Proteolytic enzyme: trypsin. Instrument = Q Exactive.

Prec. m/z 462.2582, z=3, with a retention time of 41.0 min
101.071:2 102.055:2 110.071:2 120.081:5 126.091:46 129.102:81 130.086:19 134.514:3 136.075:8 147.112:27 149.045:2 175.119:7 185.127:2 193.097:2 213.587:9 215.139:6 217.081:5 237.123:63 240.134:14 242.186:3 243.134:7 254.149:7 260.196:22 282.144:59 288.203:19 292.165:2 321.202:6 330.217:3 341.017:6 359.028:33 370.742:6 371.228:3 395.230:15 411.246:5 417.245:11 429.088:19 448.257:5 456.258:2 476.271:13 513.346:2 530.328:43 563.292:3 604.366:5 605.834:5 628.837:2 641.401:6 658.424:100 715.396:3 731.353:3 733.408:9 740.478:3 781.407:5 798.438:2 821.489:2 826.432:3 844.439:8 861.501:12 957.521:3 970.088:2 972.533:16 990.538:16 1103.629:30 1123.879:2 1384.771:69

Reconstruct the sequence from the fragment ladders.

Precursor: m/z 462.2582; charge: 3+; neutral mass: 1383.753 Da.

For the y series, read from the C-terminus and start from water plus a proton (19.018):
y1 147.112: +128.094 = K
y2 260.196: +113.084 = L/I
y4 476.271: +216.075 = a gap that fits D + T, or E + S (order open)
y5 604.366: +128.095 = K
y6 733.408: +129.042 = E
y7 861.501: +128.093 = K
y8 990.538: +129.037 = E
y9 1103.629: +113.091 = L/I
Intact peptide (MH+) less the final y ion: 281.13 = an unassigned stretch

Series: b; read from: N-terminus; start: a proton (1.007):
b ion 282.144: +281.137 = an unassigned stretch
b ion 395.230: +113.086 = L/I
b ion 781.407: +386.177 = an unassigned stretch

That gives [281.137]LEKEK[216.075]LK; these steps do not settle the rest. L is written for L/I.

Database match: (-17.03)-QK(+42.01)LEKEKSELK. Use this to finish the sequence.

281.137: (-17.03)-QK(+42.01), 281.138 by calculation
216.075: SE, 216.075 by calculation
The peptide's calculated mass is 1383.761 Da.

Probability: 0.99
Fragment ions:
mz,ion
147.112,y1
260.196,y2
476.271,y4
604.366,y5
733.408,y6
861.501,y7
990.538,y8
1103.629,y9
282.144,b2
395.230,b3
781.407,b6
563.292,b9²⁺
129.102,y1-H2O
130.086,y1-NH3
242.186,y2-H2O
371.228,y3-H2O
715.396,y6-H2O
972.533,y8-H2O
254.149,a2
456.258,p-H2O³⁺
1384.771,p
101.071,immonium Q
102.055,immonium E
126.091,immonium K(ac)-NH3